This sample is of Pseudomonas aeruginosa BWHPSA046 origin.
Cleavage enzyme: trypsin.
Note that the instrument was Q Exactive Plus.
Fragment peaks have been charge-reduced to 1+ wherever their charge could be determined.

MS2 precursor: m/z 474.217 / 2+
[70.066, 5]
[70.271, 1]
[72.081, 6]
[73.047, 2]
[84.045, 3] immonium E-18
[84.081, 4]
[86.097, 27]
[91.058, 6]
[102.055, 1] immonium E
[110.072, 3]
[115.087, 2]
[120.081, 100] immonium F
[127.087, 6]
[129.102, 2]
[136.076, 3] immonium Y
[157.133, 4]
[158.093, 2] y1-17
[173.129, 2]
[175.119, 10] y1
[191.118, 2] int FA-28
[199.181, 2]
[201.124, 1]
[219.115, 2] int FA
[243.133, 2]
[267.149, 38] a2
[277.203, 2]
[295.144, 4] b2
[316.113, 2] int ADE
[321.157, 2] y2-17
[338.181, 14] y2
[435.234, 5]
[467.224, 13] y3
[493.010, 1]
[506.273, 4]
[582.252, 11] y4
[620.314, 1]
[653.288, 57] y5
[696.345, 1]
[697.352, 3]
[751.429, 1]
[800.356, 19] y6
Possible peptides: {"FFADEYR": "very high"}
Chemical formula: C45H58N10O13
Intensity explained: 75%
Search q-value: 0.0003
Precursor neutral mass: 946.419 Da